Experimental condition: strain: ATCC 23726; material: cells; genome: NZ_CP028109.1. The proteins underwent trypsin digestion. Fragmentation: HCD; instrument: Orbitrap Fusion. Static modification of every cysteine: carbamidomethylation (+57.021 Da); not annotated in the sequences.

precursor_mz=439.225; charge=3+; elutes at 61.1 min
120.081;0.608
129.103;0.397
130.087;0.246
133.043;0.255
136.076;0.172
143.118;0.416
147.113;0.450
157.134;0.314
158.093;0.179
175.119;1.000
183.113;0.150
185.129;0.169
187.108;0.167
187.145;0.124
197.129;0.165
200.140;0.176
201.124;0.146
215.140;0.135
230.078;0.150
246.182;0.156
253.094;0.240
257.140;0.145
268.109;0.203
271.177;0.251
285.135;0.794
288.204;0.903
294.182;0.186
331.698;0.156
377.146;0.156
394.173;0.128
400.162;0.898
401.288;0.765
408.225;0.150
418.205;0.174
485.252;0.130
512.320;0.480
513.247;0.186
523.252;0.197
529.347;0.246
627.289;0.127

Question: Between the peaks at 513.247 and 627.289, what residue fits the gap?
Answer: A gap of 114.042 fits asparagine (N), residue mass 114.043.

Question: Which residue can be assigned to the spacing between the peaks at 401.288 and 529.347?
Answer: It works out to 128.059, which fits glutamine (Q) (residue mass 128.059).

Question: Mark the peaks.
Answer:
y1 +R	175.12
y2 +L	288.20
y3 +I	401.29
y4 +Q	529.35
b2 +FH	285.14
b3 +D	400.16
b4 +I	513.25
b5 +N	627.29
y1-17	158.09
y2-17	271.18
y4-17	512.32
a2	257.14
a4	485.25
int(HD)	253.09
imm. F	120.08
imm. C(cam)	133.04

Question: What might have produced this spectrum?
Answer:
#1 FHDINCQILR	99%

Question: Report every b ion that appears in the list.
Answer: b2, b3, b4 and b5.

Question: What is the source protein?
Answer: YheO-like protein (HMPREF0397_1801, D5RF16), residues 113 to 122.

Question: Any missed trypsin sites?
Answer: Zero missed sites.